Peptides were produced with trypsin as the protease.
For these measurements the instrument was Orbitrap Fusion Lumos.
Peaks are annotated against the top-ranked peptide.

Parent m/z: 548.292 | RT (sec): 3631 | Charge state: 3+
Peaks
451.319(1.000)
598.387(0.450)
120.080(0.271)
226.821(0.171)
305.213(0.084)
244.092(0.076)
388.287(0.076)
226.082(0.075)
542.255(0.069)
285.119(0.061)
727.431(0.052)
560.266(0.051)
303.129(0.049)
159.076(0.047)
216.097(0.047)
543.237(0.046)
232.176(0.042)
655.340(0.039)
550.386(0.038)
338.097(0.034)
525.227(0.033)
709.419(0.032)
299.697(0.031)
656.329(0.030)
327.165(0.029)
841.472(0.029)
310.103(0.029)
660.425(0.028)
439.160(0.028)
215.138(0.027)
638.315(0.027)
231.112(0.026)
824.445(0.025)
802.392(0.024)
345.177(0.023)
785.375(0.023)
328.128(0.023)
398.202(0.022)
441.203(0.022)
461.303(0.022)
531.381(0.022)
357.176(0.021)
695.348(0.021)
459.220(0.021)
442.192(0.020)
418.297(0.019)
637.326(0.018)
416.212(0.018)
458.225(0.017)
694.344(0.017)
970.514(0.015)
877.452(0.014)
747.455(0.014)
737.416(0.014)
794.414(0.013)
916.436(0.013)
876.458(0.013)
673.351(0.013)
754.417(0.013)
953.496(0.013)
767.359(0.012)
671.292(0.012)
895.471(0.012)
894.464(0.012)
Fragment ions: {"y1 +K(tmtpro)": 451.319, "y2 +F": 598.387, "y2 2+": 299.697, "y3 +E": 727.431, "y4 +N": 841.472, "y5 +E": 970.514, "b2 +TG": 159.076, "b4 +VS": 345.177, "b5 +N": 459.220, "b6 +T": 560.266, "b7 +L": 673.351, "b8 +E": 802.392, "b9 +N": 916.436, "y3-H2O": 709.419, "y4-NH3": 824.445, "y5-NH3": 953.496, "b4-H2O": 327.165, "b5-NH3": 442.192, "b6-H2O": 542.255, "b6-NH3": 543.237, "b7-H2O": 655.340, "b7-NH3": 656.329, "int. TL": 215.138, "int. NT": 216.097, "int. EN-H2O": 226.082, "int. EN": 244.092, "int. SNT-H2O": 285.119, "int. SNT": 303.129, "int. LEN": 357.176, "int. SNTL": 416.212, "int. NTLE": 458.225, "imm. F": 120.080, "whole tag": 305.213}
Putative peptide: TGVSNTLENEFK(tmtpro) (almost certain)
Calculated mass: 1641.8535 Da
Matched intensity: 76%
Bonds covered: 9 of 11
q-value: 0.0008
Measured neutral mass: 1641.854 Da
Stretches of unproven order: T1-G2, V3-S4